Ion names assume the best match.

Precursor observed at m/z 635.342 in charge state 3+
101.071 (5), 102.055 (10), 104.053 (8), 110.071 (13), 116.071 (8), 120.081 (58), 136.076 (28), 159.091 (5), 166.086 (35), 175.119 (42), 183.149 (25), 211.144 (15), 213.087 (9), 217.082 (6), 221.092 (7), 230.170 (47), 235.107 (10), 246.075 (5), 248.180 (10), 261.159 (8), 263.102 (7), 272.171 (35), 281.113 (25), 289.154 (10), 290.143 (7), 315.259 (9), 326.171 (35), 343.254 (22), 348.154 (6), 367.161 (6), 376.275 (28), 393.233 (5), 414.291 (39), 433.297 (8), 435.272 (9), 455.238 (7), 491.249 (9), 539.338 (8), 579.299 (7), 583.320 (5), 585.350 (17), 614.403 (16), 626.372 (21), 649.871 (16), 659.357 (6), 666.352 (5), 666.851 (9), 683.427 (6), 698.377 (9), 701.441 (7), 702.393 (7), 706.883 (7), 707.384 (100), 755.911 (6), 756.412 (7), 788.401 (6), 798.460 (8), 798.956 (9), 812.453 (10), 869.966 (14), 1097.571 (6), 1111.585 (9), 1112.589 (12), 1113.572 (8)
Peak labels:
102.055,imm E
120.081,imm F
166.086,y1
183.149,internal PL-28
211.144,internal PL
213.087,internal PD
230.170,intact tag
263.102,y2-18
281.113,y2
315.259,a1
326.171,internal DPL
343.254,b1
414.291,b2
491.249,y4
585.350,b7^2+
626.372,b4
649.871,b8^2+
659.357,internal DEGK(tmt)
698.377,b9-18^2+
707.384,b9^2+
755.911,b10^2+
756.412,internal PDEGK(tmt)
812.453,b11^2+
869.966,b12^2+
Peptide: (tmt)-IAPDEGK(tmt)EDPLDF (confidence 99%)
Mods: a TMT 6/10/11-plex tag on the N-terminus and a TMT 6/10/11-plex tag on K7
Explained intensity: 57%
Bonds covered: 9 of 12
Protein: Cysteine--tRNA ligase (cysS, A0ABX6NER0)
Position in protein: 168-180
Species: Oceanidesulfovibrio marinus
Neutral mass: 1903.004 Da
Peptide ends: one end was not made by the enzyme

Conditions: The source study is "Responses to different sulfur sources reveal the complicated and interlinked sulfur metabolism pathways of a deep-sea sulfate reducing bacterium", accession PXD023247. The biological material was derived from Oceanidesulfovibrio marinus. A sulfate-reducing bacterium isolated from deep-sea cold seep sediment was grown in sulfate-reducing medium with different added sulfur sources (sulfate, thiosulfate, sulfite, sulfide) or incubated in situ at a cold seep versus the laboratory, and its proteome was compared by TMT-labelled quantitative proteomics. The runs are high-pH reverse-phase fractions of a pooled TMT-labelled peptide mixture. Experimental condition: run type: fraction series; strain: CS1; material: cells. The digestion used trypsin. Instrument = Q Exactive Plus; fragmentation = HCD.